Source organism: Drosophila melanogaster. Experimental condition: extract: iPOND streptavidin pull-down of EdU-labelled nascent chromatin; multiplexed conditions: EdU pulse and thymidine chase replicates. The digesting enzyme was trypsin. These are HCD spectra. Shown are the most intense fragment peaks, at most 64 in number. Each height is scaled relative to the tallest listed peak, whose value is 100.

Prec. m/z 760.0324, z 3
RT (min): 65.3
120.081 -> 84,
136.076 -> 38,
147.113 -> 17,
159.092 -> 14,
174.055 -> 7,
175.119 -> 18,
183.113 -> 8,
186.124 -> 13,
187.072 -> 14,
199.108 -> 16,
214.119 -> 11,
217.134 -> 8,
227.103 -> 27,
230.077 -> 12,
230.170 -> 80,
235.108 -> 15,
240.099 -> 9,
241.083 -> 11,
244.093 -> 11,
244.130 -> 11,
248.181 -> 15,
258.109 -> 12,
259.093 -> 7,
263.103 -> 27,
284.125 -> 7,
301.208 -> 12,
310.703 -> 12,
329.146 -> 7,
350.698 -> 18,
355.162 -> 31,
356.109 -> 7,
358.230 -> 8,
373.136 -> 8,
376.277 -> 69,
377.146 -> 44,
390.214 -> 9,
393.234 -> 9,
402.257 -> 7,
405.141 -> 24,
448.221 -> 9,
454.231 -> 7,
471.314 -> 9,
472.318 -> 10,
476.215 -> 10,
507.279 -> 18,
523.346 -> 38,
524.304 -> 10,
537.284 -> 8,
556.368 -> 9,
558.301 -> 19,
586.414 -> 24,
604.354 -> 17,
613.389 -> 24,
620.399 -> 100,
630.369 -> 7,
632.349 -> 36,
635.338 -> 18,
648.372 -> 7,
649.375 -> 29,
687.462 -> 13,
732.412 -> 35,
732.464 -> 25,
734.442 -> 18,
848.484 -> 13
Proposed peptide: FDNVEEDQPEQVNNPFK(tmt)
Match probability: 99%
Lower-ranked matches: none found
Calculated mass: 2277.0752 Da
Error: +0.1 ppm
Cleavages seen: 8 of 16
Species: Drosophila melanogaster
Fragment annotation:
120.081 -> 84 "imm F",
136.076 -> 38 "?",
147.113 -> 17 "?",
159.092 -> 14 "?",
174.055 -> 7 "?",
175.119 -> 18 "?",
183.113 -> 8 "?",
186.124 -> 13 "?",
187.072 -> 14 "?",
199.108 -> 16 "?",
214.119 -> 11 "?",
217.134 -> 8 "?",
227.103 -> 27 "?",
230.077 -> 12 "?",
230.170 -> 80 "intact tag",
235.108 -> 15 "a2",
240.099 -> 9 "?",
241.083 -> 11 "?",
244.093 -> 11 "?",
244.130 -> 11 "?",
248.181 -> 15 "?",
258.109 -> 12 "?",
259.093 -> 7 "?",
263.103 -> 27 "b2",
284.125 -> 7 "?",
301.208 -> 12 "?",
310.703 -> 12 "y3(2+)",
329.146 -> 7 "internal DNV",
350.698 -> 18 "?",
355.162 -> 31 "internal QPE",
356.109 -> 7 "?",
358.230 -> 8 "?",
373.136 -> 8 "internal EDQ",
376.277 -> 69 "y1",
377.146 -> 44 "b3",
390.214 -> 9 "?",
393.234 -> 9 "?",
402.257 -> 7 "?",
405.141 -> 24 "?",
448.221 -> 9 "a4",
454.231 -> 7 "internal PEQV",
471.314 -> 9 "?",
472.318 -> 10 "?",
476.215 -> 10 "b4",
507.279 -> 18 "?",
523.346 -> 38 "y2",
524.304 -> 10 "?",
537.284 -> 8 "?",
556.368 -> 9 "?",
558.301 -> 19 "?",
586.414 -> 24 "?",
604.354 -> 17 "?",
613.389 -> 24 "?",
620.399 -> 100 "y3",
630.369 -> 7 "?",
632.349 -> 36 "?",
635.338 -> 18 "?",
648.372 -> 7 "?",
649.375 -> 29 "?",
687.462 -> 13 "?",
732.412 -> 35 "?",
732.464 -> 25 "?",
734.442 -> 18 "y4",
848.484 -> 13 "y5"